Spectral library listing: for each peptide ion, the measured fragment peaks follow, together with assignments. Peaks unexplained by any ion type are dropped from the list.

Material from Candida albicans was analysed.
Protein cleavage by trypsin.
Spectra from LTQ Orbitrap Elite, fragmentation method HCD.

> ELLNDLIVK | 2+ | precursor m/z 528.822
102.0560 18 a1
129.1033 30 y1-H2O
130.0873 31 y1-NH3
147.1138 55 y1
215.1405 100 a2
225.1254 11 b2-H2O
243.1356 22 b2
246.1829 37 y2
342.2054 10 internal DLI
343.1639 64 internal LND
359.2673 14 y3
456.2494 28 internal LLND
472.3525 13 y4
567.2803 16 b5-H2O
587.3802 16 y5
684.3991 8 y6-NH3
701.4233 44 y6
814.5093 30 y7
Chance of being right: 99%

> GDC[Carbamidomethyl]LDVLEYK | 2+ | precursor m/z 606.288
102.0560 10 Imm-E
129.1032 45 y1-H2O
130.0873 29 y1-NH3
133.0441 100 Imm-C(cam)
136.0764 27 Imm-Y
145.0618 20 a2
147.1139 52 y1
173.0569 28 b2
310.1783 83 y2
328.1896 26 internal LDV
333.0887 52 b3
389.1515 20 internal DC[Carbamidomethyl]L
421.2106 30 y3-H2O
439.2204 28 y3
457.2318 20 internal DVLE
552.3044 33 y4
651.3776 22 y5
766.4010 68 y6
879.4870 35 y7
1039.5083 11 y8
Chance of being right: 99%

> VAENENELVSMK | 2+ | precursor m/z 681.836
102.0559 29 Imm-E
129.1032 55 y1-H2O
130.0871 33 y1-NH3
143.1187 100 a2
147.1136 69 y1
171.1138 95 b2
272.1618 13 a3
278.1546 21 y2
300.1590 13 b3
339.1682 30 internal NEL-H2O
357.1790 43 internal NEL
365.1873 84 y3
464.2565 41 y4
487.1796 11 internal ENEN
577.3430 22 y5
706.3857 13 y6
820.4304 28 y7
949.4699 21 y8
1063.5131 29 y9
1192.5562 20 y10
1263.5996 14 y11
Chance of being right: 99%

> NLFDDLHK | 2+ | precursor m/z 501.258
110.0723 29 Imm-H
120.0818 100 Imm-F
129.1032 31 y1-H2O
130.0872 16 y1-NH3
147.1137 35 y1
200.1408 20 a2
228.1360 5 b2
266.1643 3 y2-H2O
284.1726 4 y2
627.3136 4 y5
774.3845 8 y6
Chance of being right: 98%